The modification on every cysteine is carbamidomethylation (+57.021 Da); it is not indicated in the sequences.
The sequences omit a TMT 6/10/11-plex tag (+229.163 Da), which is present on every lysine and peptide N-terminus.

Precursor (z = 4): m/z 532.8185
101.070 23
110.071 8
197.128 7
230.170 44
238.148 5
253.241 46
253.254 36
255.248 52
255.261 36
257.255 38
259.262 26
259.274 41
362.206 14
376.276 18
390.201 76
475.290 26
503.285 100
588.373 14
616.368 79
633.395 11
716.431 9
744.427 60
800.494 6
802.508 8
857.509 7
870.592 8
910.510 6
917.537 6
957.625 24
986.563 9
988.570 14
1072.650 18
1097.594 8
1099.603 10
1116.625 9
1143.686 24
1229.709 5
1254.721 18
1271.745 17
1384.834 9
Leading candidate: CLLQIQADSHKK
Chance of being right: 99%
Mods: only the fixed ones
Elemental formula: C85[13C]12H165N22[15N]3O25S
Precursor error: +0.3 ppm
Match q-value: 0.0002
Source protein: Solute carrier family 25 (Mitochondrial carnitine/acylcarnitine transporter), member 20/29 (MGAL_10B029202, A0A8B6DIR2)
Protein's organism: Mytilus galloprovincialis
Precursor neutral mass: 2127.245 Da
Order not shown by the fragments: H10-K11
Peak annotations:
101.070 23 immonium Q
110.071 8 immonium H
197.128 7 ?
230.170 44 tag ion
238.148 5 ?
253.241 46 ?
253.254 36 ?
255.248 52 ?
255.261 36 ?
257.255 38 ?
259.262 26 ?
259.274 41 ?
362.206 14 a1
376.276 18 y1
390.201 76 b1
475.290 26 a2
503.285 100 b2
588.373 14 a3
616.368 79 b3
633.395 11 ?
716.431 9 a4
744.427 60 b4
800.494 6 ?
802.508 8 ?
857.509 7 b5
870.592 8 y3
910.510 6 ?
917.537 6 ?
957.625 24 y4
986.563 9 ?
988.570 14 ?
1072.650 18 y5
1097.594 8 ?
1099.603 10 ?
1116.625 9 ?
1143.686 24 y6
1229.709 5 ?
1254.721 18 y7-17
1271.745 17 y7
1384.834 9 y8

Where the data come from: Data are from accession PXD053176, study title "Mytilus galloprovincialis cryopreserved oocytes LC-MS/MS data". Species sampled: Mytilus galloprovincialis. Sample conditions: material: oocytes; multiplexed conditions: seawater control, DMSO 1.5 M, ethylene glycol 1.5 M, each cryoprotectant with flash freezing or monitored slow freezing; fraction: 7. Proteins were cut into peptides with trypsin. MS used: LTQ Orbitrap Elite.